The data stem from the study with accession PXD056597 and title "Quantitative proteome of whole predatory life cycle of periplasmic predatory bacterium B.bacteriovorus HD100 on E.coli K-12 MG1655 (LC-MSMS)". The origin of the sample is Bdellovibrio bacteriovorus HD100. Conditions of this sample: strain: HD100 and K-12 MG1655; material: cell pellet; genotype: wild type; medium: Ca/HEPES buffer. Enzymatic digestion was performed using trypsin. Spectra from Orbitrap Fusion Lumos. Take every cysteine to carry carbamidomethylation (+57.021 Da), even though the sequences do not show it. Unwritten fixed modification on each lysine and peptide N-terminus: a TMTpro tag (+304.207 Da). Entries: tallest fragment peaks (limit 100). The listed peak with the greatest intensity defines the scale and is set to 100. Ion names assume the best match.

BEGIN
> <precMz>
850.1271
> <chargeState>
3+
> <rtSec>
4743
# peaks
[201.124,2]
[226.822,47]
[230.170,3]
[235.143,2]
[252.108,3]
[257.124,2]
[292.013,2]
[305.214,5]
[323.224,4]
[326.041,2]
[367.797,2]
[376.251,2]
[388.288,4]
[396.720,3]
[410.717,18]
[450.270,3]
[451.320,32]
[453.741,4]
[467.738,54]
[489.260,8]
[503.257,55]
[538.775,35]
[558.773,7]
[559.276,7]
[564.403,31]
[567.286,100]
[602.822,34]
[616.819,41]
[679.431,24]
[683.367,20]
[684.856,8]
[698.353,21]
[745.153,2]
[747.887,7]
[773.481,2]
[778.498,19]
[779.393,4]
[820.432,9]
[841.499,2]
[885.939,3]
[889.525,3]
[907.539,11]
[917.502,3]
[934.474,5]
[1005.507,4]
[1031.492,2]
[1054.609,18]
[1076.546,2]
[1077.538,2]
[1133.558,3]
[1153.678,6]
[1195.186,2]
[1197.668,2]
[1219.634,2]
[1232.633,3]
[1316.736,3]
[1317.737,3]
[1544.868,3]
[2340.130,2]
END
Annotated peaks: b8++ (567.286), b6++ (503.257), b5++ (467.738), b9++ (616.819), b7++ (538.775), y1 (451.320), y2 (564.403), y3 (679.431), b10++ (698.353), b3 (683.367), y4 (778.498), b4++ (410.717), y6 (1054.609), y5 (907.539), b4 (820.432), b8-NH3++ iso1 (559.276), b11++ (747.887), b8-NH3++ (558.773), y7 (1153.678), tag ion (305.214), b5 (934.474), b6 (1005.507), y8 iso1 (1317.737), internal-HN (252.108), b8 (1133.558), b13++ (885.939), y5-H2O (889.525), b9 (1232.633), y8 (1316.736), b7 (1076.546), internal-NAA (257.124)
Ranked matches:
- NTYHNAAGVYVFEVDLK (0.99)
PTMs: only the fixed ones | Molecular formula: C105[13C]14H180N24[15N]4O33 | Calculated mass: 2547.3619 Da | Precursor mass error: -0.9 ppm | Protein match: Large ribosomal subunit protein uL23 (rplW, Q6MJ16)